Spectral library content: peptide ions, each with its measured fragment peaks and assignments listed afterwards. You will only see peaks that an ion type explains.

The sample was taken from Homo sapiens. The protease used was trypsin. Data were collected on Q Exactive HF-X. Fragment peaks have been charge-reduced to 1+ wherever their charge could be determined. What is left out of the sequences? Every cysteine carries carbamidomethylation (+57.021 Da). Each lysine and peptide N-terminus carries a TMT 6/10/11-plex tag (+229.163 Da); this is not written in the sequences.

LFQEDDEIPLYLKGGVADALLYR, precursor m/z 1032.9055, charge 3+
102.055:2.1 = imm E
120.081:2.2 = imm F
136.076:5.6 = imm Y
158.092:2.2 = y1-NH3
175.119:15.4 = y1
183.149:3.8 = int(IP-CO)
211.144:5.1 = int(IP)
230.170:39.2 = cleaved tag
245.077:2.8 = int(ED)
276.134:2.3 = int(FQ)
315.259:11.9 = a1
321.155:5.3 = y2-NH3
338.182:3.7 = y2
343.254:21.4 = b1
360.103:2.7 = int(EDD)
374.207:3.6 = int(PLY)
434.239:2.5 = y3-NH3
451.266:2.4 = y3
462.327:2.7 = a2
490.322:11.5 = b2
590.386:2.3 = a3
618.382:9.9 = b3
635.387:42.0 = y5
747.423:5.0 = b4
750.414:2.1 = y6
821.451:3.5 = y7
844.550:3.0 = int(PLYLK)
862.451:11.0 = b5
977.477:18.6 = b6
977.543:2.5 = y9
1034.562:20.0 = y10
1078.525:5.0 = a7
1106.520:34.0 = b7
1191.609:4.1 = a8
1219.603:24.9 = b8
1391.820:14.8 = y11
1429.741:3.4 = b10
1504.904:12.9 = y12
1667.968:14.5 = y13
1781.047:2.0 = y14
1878.104:48.2 = y15
1991.188:6.1 = y16
2120.232:6.9 = y17
2177.189:3.0 = b15
2235.258:6.4 = y18
2276.255:2.3 = b16
2350.284:2.8 = y19
2462.319:14.4 = b18
2479.323:2.7 = y20
2533.356:5.7 = b19
2646.441:4.0 = b20
2754.453:6.0 = y22
3096.701:100.0 = precursor
Probability correct: 0.99

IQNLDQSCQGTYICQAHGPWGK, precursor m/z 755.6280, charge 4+
101.071:17.2 = imm Q
110.071:18.9 = imm H
133.043:23.8 = imm C(cam)
136.076:23.4 = imm Y
195.088:5.4 = int(HG)
198.087:7.7 = int(QS-H2O)
216.098:4.8 = int(QS)
230.170:33.5 = cleaved tag
237.123:4.5 = int(TY-CO)
244.093:10.0 = int(DQ)
248.070:8.5 = int(SC)
265.119:5.9 = int(TY)
289.096:22.2 = int(CQ)
304.129:9.5 = int(GTY-H2O)
315.259:9.6 = a1
322.139:4.1 = int(GTY)
343.254:29.0 = b1
360.133:8.1 = int(CQA)
376.276:16.7 = y1
433.297:29.9 = y2
471.313:39.2 = b2
557.361:7.4 = a3
585.356:78.4 = b3
619.376:9.0 = y3
670.445:15.1 = a4
698.440:42.2 = b4
716.429:52.3 = y4
773.450:100.0 = y5
796.440:9.5 = b5-NH3
813.467:81.2 = b5
910.510:57.0 = y6
913.530:4.2 = a6
941.526:24.5 = b6
981.546:22.9 = y7
1000.562:4.0 = a7
1010.545:18.4 = b7-H2O
1028.557:22.1 = b7
1092.584:7.5 = y8-NH3
1109.607:6.6 = y8
1188.589:4.9 = b8
1252.610:4.0 = y9-NH3
1269.635:36.3 = y9
1382.720:21.8 = y10
1545.784:17.0 = y11
1646.830:8.8 = y12
1685.840:8.8 = y13-H2O
1703.852:27.6 = y13
1814.887:13.9 = y14-NH3
Probability correct: 0.99